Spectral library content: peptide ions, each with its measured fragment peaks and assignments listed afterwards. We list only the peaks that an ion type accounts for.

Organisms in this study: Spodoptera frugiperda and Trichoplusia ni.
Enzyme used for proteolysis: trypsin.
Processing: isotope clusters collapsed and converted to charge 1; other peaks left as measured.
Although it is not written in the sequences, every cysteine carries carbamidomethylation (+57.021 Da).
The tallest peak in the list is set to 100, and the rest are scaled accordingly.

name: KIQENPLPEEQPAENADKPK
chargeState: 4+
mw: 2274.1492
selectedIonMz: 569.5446
mz_array: [129.1024,147.1133,199.1077,227.1033,244.1659,258.1080,307.1682,355.6960,356.1480,372.2601,484.2064,596.3033,613.3311,652.2958,672.3682,801.4105,823.4744,872.4557,969.5023,1080.5253,1097.5632,1226.6038,1452.6973]
intensity_array: [3,1,7,12,10,2,2,5,9,3,13,48,70,2,5,2,2,2,44,2,2,5,100]
assignment: ["y1-H2O","y1","int(PE-CO)","int(PE)","y2","int(QE)","b5++","b6++","int(PEE)","y3","int(PEEQ)","b5-NH3","b5","int(PEEQPA)","y6","y7","b7","y8","y9","y10-NH3","y10","y11","y13"]
Match confidence: 99%

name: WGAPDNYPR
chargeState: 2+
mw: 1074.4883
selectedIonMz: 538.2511
mz_array: [136.0759,159.0919,175.1192,244.1083,272.1726,315.1451,418.2055,435.2381,529.7338,549.2798,664.3049,744.3354,761.3584,832.3922,889.4160]
intensity_array: [17,24,6,26,7,9,5,3,5,23,11,3,100,17,58]
assignment: ["Y immonium","W immonium","y1","b2","y2","b3","y3-NH3","y3","p-NH3++","y4","y5","y6-NH3","y6","y7","y8"]
Match confidence: 99%

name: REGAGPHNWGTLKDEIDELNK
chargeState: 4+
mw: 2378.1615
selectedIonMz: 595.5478
mz_array: [129.1025,147.1131,226.1189,245.0769,261.1560,374.2400,471.2313,568.2828,618.3076,677.3463,705.3444,731.3961,819.3868,860.4351,975.4640,977.4749,1005.4629,1062.4874,1103.5581,1145.5239,1163.5363,1258.6093,1276.6211,1374.7115,1404.7133,1501.7321,1519.7429,1560.7922,1648.7874,1674.8394,1733.8737,1761.8696,1876.8920,2005.9370,2379.1707]
intensity_array: [20,5,6,6,9,5,18,7,15,12,22,10,29,8,23,6,7,10,8,31,22,8,12,5,5,6,19,7,16,10,5,6,11,13,100]
assignment: ["y1-H2O","y1","int(AGP)","int(DE)","y2","y3","b5","b6","y5","a7","b7","y6","b8","y7","y8","a9","b9","b10","y9","b11-H2O","b11","b12-H2O","b12","y12","b13","b14-H2O","b14","y13","b15","y14","a16","b16","b17","b18","p"]
Match confidence: 99%

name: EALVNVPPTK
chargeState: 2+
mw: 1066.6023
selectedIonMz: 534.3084
mz_array: [129.1022,147.1123,173.0924,183.0767,185.1650,186.1233,199.1075,201.0871,213.1586,214.1187,296.1609,311.1736,313.1884,314.1712,327.2023,345.2131,395.2293,424.2550,442.2666,509.2755,527.2854,541.3367,608.3433,638.3553,655.3789,754.4460,867.5305]
intensity_array: [2,4,10,5,7,2,1,20,3,6,11,1,1,18,5,9,7,5,100,3,1,13,5,5,43,33,13]
assignment: ["y1-H2O","y1","a2","b2-H2O","int(LV-CO)","int(VN-CO)","int(PT)","b2","int(LV)","int(VN)","b3-H2O","int(NVP)","int(VNV)","b3","y3-H2O","y3","b4-H2O","y4-H2O","y4","b5-H2O","b5","y5","b6-H2O","y6-NH3","y6","y7","y8"]
Match confidence: 99%

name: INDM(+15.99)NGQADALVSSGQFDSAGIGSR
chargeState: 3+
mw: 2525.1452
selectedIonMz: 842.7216
mz_array: [175.0699,319.1737,489.2790,647.3486,762.3766,909.4386,975.3861,1037.4899,1046.4188,1094.5277,1095.5155,1142.4729,1181.5538,1268.5946,1367.6376]
intensity_array: [6,16,12,46,44,76,10,9,46,42,21,11,54,100,10]
assignment: ["int(SS)","y3","y5","y7","y8","y9","b9","y10","b10","y11","b11-CH4SO","b11-NH3","y12","y13","y14"]
Match confidence: 99%